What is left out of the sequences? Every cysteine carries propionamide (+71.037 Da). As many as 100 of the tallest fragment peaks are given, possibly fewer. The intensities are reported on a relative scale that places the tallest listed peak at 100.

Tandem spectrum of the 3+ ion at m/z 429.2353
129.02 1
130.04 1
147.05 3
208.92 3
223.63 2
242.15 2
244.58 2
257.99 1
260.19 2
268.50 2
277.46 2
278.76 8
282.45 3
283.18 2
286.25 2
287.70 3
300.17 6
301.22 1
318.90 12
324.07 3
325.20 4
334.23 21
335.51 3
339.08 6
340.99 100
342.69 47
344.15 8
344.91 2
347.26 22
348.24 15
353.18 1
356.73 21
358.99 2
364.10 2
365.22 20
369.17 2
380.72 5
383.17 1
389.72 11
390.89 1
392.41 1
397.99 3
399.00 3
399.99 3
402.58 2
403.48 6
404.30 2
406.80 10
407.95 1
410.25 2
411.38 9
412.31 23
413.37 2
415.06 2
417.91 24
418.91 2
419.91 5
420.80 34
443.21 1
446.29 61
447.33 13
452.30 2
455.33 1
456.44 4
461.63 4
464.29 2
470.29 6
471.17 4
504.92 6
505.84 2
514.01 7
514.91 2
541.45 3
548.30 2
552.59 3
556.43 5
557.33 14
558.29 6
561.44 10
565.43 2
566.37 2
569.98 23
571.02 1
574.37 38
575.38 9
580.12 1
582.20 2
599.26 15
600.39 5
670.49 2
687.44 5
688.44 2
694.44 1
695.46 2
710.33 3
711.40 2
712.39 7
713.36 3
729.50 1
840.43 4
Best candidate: FGHEQLQVSIK
ID confidence: high
Mods: none
Precursor error: +1.1 ppm
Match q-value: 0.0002
Measured neutral mass: 1284.684 Da
Order taken from the database: H3-Q5
Peak annotations: 446.29 y4, 574.37 y5, 420.80 b7^2, 569.98 y10^2, 347.26 y3, 356.73 b6^2, 599.26 b5, 557.33 y5-NH3, 447.33 y4 isotope, 575.38 y5 isotope, 344.15 y6^2, 278.76 y5-H2O^2, 712.39 b6, 300.17 b5^2, 558.29 y5-NH3 isotope, 470.29 b8^2, 687.44 y6, 600.39 b5 isotope, 840.43 b7, 287.70 y5^2, 147.05 y1, 713.36 b6 isotope, 541.45 y9^2, 260.19 y2, 688.44 y6 isotope

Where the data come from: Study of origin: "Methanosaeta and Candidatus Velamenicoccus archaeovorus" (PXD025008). Differential ultracentrifugation (10 000 S and 100 S), protein extraction, SDS-PAGE with 10 slices per lane, in-gel trypsin digestion, C18 ZipTip cleanup, Easy-nLC II nano-HPLC with LTQ Orbitrap Velos MS/MS. Experimental condition: run type: fraction series; organism: Methanosaeta and Candidatus Velamenicoccus archaeovorus (enrichment culture); material: cells; medium: methanogenic medium with limonene as carbon source; extract: 10 000 S pellet (10kS cells); fraction: gel slice 02. Cleavage enzyme: trypsin. Tandem mass spectra were obtained on LTQ Orbitrap Velos by means of CID fragmentation. The fragment scans are low resolution (about ±0.5 m/z).